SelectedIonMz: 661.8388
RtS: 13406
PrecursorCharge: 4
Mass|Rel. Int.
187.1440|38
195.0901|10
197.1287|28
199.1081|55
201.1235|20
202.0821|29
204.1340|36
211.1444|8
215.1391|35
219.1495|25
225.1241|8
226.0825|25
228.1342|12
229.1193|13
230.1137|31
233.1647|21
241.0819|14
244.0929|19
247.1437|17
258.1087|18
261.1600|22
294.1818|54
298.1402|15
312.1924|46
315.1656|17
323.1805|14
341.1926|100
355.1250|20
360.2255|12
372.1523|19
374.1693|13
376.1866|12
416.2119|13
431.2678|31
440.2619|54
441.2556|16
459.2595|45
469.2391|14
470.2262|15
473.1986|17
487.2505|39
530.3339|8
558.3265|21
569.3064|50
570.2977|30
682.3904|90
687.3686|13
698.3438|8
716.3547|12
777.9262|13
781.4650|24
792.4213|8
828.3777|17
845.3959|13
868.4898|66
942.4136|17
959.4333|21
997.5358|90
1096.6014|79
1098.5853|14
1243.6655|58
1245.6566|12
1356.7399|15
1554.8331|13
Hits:
1) ATSNLTQENMPTLFVESVLEVHGK, very high, 99%
Mods: none
Molecular formula: C115H186N30O39S
Mass error: +1.8 ppm
Taxon: Homo sapiens
Residues whose order the peaks leave open: A1-N4, T6-Q7, P11-T12, G23-K24
Fragment assignments: y2 +GK (204.1340) | y3 +H (341.1926) | y4 +V (440.2619) | y5 +E (569.3064) | y6 +L (682.3904) | y6^3 (228.1342) | y7 +V (781.4650) | y7^3 (261.1600) | y8 +S (868.4898) | y9 +E (997.5358) | y10 +V (1096.6014) | y11 +F (1243.6655) | y12 +L (1356.7399) | y14 +PT (1554.8331) | y14^2 (777.9262) | b4 (374.1693) | b5 +L (487.2505) | b7 +TQ (716.3547) | b8 +E (845.3959) | b9 +N (959.4333) | y3-18 (323.1805) | b5-18 (469.2391) | b5-17 (470.2262) | b6-18 (570.2977) | b7-18 (698.3438) | b8-17 (828.3777) | b9-17 (942.4136) | a5 (459.2595) | int LT-28 (187.1440) | int LT-18 (197.1287) | int PT (199.1081) | int VE-28 (201.1235) | int SN (202.0821) | int LT (215.1391) | int FV-28 (219.1495) | int EN-18 (226.0825) | int VE (229.1193) | int TQ (230.1137) | int EN (244.0929) | int FV (247.1437) | int QE (258.1087) | int PTL-18 (294.1818) | int PTL (312.1924) | int SNL (315.1656) | int LFV (360.2255) | int QEN (372.1523) | int FVE (376.1866) | int TSNL (416.2119) | int TQEN (473.1986) | int PTLFV (558.3265) | int PTLFVE (687.3686)

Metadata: The biological material was derived from Homo sapiens. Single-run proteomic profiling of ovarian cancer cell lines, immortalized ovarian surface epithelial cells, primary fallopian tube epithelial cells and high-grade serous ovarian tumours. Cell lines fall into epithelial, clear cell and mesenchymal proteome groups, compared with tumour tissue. Conditions of this sample: material: cell line; strain: OVCAR5. Proteins were subjected to digestion with trypsin. Fragmentation | HCD.